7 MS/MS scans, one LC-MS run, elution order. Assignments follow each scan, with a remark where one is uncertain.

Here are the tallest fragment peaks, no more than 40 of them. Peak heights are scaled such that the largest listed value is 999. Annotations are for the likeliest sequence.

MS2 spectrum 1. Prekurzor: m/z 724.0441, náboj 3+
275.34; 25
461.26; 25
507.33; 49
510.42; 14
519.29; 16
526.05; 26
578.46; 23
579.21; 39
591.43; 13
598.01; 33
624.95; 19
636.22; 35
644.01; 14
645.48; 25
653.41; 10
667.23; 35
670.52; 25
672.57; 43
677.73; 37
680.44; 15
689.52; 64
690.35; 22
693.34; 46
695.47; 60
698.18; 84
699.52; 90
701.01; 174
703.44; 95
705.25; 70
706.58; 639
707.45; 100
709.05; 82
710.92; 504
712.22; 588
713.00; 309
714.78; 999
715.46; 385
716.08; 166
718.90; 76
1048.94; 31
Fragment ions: -
Leading candidate: none found

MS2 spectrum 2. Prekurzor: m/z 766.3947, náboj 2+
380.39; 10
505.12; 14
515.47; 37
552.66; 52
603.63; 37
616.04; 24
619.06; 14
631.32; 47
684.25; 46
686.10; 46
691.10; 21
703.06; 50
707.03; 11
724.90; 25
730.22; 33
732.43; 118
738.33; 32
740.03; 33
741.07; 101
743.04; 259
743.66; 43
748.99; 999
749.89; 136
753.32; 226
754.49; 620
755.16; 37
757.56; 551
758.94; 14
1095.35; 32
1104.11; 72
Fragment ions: -
Leading candidate: not identified

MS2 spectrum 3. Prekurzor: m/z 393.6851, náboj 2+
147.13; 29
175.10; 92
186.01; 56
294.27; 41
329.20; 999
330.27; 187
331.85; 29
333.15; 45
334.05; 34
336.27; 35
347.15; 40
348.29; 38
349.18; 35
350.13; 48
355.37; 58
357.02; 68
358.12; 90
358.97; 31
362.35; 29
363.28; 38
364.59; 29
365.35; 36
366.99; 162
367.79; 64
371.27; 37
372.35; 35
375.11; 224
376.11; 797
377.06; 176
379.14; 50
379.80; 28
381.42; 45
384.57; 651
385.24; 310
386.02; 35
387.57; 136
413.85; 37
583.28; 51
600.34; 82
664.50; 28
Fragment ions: -
Leading candidate: none found

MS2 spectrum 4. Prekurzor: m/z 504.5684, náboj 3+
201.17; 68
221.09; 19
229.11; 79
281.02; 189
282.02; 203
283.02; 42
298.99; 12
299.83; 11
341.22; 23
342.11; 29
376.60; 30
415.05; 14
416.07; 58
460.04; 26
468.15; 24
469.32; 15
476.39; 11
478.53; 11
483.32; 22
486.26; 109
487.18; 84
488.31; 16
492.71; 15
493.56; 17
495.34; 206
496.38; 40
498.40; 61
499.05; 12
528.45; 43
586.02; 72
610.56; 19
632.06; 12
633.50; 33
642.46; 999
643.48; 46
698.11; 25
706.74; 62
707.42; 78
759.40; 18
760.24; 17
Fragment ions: -
Leading candidate: not identified

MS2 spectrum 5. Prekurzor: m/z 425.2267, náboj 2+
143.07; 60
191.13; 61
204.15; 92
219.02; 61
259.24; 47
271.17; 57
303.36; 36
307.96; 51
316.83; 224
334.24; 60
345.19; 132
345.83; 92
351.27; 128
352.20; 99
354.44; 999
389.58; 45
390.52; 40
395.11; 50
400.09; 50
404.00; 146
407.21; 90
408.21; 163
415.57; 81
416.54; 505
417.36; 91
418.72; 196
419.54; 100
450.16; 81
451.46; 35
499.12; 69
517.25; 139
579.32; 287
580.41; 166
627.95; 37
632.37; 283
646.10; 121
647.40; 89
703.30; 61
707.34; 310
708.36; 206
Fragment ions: 204.15 y2 +GK, 351.27 y3 +F, 450.16 y4 +V, 579.32 y5 +E, 707.34 y6 +Q, 354.44 y6^2+, 389.58 y7^2+ +A, 143.07 b2 +AA, 271.17 b3 +Q, 400.09 b4 +E, 499.12 b5 +V, 646.10 b6 +F, 703.30 b7 +G, 334.24 y3-NH3, 416.54 parent-H2O^2+
Leading candidate: AAQEVFGK
Conf.: 0.99

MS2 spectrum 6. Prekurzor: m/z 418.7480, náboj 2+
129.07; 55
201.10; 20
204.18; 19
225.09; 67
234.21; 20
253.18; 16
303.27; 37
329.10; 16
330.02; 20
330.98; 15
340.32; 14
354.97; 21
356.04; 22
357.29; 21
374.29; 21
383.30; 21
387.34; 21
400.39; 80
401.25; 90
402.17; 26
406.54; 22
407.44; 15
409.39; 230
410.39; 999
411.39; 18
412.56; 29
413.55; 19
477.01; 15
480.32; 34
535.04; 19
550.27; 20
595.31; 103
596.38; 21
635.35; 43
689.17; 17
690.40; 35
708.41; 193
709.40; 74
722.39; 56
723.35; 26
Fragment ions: 234.21 y2 +SK, 480.32 y4 +FV, 595.31 y5 +D, 708.41 y6 +I, 129.07 y1-H2O, 225.09 b2-NH3, 596.38 y5 iso1, 709.40 y6 iso1
Leading candidate: KIDFVSK
Conf.: 0.75
Alternative assignments: another sequence or form, 0.25

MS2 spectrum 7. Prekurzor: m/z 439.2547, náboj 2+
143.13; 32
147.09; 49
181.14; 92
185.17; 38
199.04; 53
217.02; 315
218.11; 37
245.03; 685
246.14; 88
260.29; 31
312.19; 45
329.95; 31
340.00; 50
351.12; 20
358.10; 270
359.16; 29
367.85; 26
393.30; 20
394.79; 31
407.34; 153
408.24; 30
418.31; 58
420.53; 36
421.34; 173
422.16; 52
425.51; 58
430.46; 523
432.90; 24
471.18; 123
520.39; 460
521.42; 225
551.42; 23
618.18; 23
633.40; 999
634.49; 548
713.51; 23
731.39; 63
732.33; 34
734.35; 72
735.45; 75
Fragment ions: 147.09 y1 +K, 260.29 y2 +L, 407.34 y3 +F, 520.39 y4 +I, 633.40 y5 +I, 245.03 b2 +DE, 358.10 b3 +I, 471.18 b4 +I, 618.18 b5 +F, 731.39 b6 +L, 713.51 b6-H2O, 217.02 a2, 430.46 parent-H2O^2+, 359.16 b3 iso1, 408.24 y3 iso1, 634.49 y5 iso1, 732.33 b6 iso1
Leading candidate: DEIIFLK
Conf.: 0.90

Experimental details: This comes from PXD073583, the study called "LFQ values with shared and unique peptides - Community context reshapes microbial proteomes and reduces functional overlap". Recorded for this sample: medium: YCFA medium. The digesting enzyme was trypsin. Fragmentation | CID. Fragment m/z values are accurate only to about 0.5.